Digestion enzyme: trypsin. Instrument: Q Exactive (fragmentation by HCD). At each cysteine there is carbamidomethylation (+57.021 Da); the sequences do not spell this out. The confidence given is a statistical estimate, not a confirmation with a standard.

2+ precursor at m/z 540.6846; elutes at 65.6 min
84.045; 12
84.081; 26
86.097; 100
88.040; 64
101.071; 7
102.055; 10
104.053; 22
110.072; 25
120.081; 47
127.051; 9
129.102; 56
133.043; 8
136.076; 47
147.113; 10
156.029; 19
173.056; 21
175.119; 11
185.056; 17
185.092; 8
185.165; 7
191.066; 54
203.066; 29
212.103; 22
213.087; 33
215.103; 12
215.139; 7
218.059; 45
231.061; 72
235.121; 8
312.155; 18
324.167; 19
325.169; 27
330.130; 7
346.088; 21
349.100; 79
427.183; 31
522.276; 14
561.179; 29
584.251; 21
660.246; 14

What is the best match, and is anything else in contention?
CGMPDVDDDG
Probability: 99%
Competing matches: n/a

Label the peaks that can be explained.
imm. D	88.040
imm. M	104.053
a1	133.043
y2-H2O	173.056
y2	191.066
b2	218.059
internal PDV	312.155
internal DVD	330.130
internal DDD	346.088
b3	349.100
internal PDVD	427.183
b5	561.179
b6	660.246